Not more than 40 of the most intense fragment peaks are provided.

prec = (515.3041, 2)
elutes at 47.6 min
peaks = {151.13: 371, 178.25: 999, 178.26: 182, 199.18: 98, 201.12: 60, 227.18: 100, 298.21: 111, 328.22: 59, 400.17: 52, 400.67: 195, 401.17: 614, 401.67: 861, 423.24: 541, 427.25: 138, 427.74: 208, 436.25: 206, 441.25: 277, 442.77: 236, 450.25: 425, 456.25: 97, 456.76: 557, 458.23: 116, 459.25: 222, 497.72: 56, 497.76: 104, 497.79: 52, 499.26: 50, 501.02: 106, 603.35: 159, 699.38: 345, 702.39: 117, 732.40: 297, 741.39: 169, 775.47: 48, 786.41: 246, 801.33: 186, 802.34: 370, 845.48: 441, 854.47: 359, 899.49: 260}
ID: AILEKM[Oxidation]PLV (0.99)
Molecular formula: C47H84N10O13S | Error: -0.3 ppm | Share of listed intensity explained: 24% | Bond coverage: 5 of 8 | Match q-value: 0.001 | Protein match: AP-1 complex subunit gamma-like 2 (AP1G2, O75843)
Marked peaks: 328.22 y3 | 603.35 y5 | 732.40 y6 | 845.48 y7 | 423.24 y7(2+) | 298.21 b3 | 427.25 b4 | 702.39 b6 | 456.76 b8(2+)

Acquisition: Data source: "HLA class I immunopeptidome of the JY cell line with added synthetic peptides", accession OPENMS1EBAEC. Sample origin: Homo sapiens. Recorded for this sample: strain: JY cell line. No protease step here; the peptides were measured undigested. MS2 fragmentation method: CID.